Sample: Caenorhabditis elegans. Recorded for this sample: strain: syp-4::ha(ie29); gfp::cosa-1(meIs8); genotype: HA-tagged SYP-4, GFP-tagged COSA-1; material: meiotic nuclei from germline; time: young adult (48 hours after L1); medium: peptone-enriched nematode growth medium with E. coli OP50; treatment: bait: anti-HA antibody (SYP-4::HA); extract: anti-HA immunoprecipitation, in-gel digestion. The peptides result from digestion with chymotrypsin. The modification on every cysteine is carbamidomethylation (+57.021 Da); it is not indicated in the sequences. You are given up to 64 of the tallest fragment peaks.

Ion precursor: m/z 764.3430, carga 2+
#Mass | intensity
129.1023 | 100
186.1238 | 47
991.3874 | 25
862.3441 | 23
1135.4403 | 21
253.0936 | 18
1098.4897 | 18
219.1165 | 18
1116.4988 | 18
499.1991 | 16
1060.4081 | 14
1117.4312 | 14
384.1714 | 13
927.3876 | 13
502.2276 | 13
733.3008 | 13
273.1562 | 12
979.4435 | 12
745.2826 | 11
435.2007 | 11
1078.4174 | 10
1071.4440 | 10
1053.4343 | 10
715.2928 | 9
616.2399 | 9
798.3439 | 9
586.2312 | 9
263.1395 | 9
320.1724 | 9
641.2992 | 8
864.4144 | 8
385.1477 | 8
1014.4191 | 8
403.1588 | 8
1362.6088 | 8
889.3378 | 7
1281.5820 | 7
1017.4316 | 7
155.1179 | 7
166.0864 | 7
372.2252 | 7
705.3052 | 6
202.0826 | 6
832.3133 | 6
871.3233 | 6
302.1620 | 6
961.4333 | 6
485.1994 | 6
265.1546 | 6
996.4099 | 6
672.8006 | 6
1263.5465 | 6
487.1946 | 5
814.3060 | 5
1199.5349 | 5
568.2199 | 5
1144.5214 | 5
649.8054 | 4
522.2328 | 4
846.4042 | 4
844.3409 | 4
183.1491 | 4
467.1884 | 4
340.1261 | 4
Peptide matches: {"M(+15.99)VHDSFEESGKVF": 0.99}
Modifications: oxidation on M1 | Formula: C67H98N16O23S | Calculated mass: 1526.6711 Da | Precursor error: +0.2 ppm | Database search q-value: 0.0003 | Protein: SCP2 domain-containing protein (dhs-28, Q21481) | Position in protein: 223-235 | Organism: Caenorhabditis elegans | Neutral mass: 1526.671 Da | Order taken from the database: M1-V2
Labelled peaks: 166.0864 = y1 | 219.1165 = a2 | 265.1546 = y2 | 273.1562 = internal SGK | 320.1724 = b3-CH4SO | 340.1261 = internal HDS | 372.2252 = internal SGKV | 384.1714 = b3 | 435.2007 = b4-CH4SO | 487.1946 = b8-H2O++ | 499.1991 = b4 | 522.2328 = b5-CH4SO | 568.2199 = b10++ | 586.2312 = b5 | 641.2992 = y11++ | 672.8006 = b12-H2O++ | 705.3052 = a6 | 715.2928 = b6-H2O | 733.3008 = b6 | 798.3439 = b7-CH4SO | 844.3409 = b7-H2O | 862.3441 = b7 | 927.3876 = b8-CH4SO | 991.3874 = b8 | 1014.4191 = b9-CH4SO | 1060.4081 = b9-H2O | 1071.4440 = b10-CH4SO | 1078.4174 = b9 | 1117.4312 = b10-H2O | 1135.4403 = b10 | 1144.5214 = y10 | 1199.5349 = b11-CH4SO | 1263.5465 = b11 | 1281.5820 = y11 | 1362.6088 = b12